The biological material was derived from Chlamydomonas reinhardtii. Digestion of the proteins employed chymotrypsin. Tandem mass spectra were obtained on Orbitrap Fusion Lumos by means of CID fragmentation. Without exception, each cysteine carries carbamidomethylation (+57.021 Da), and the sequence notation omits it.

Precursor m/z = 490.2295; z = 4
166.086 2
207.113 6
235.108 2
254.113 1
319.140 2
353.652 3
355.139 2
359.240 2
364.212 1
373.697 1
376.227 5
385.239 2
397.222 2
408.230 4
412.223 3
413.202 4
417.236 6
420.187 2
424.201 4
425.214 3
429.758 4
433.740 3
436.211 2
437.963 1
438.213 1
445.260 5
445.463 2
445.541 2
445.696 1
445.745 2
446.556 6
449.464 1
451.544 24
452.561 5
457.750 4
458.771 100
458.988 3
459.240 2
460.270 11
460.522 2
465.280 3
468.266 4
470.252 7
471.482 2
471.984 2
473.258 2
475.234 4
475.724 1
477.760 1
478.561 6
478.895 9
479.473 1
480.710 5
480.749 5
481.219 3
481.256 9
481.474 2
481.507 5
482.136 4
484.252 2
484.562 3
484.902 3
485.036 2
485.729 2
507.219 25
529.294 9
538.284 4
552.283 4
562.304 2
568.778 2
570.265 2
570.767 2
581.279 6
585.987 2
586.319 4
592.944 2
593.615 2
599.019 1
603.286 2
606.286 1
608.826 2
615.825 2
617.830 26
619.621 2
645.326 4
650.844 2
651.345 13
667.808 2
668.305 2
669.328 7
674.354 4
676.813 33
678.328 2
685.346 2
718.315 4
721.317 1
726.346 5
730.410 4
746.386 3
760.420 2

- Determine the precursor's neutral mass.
  Mass (neutral) 1956.889 Da, computed as (m/z − 1.00728) × 4.

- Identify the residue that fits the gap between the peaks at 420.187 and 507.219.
  The interval measures 87.032 and matches serine (S), residue mass 87.032.

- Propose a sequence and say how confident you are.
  {"TDHERDRVLDDVSTHY": "99%"}

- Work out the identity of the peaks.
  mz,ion
319.140,y2
420.187,y3
507.219,y4
254.113,y4 2+
606.286,y5
721.317,y6
581.279,y14 3+
436.211,y14 4+
619.621,y15 3+
413.202,b10 3+
676.813,b11 2+
451.544,b11 3+
726.346,b12 2+
484.562,b12 3+
592.944,b15 3+
667.808,b11-H2O 2+
668.305,b11-NH3 2+
485.729,precursor-H2O 4+
425.214,VSTH internal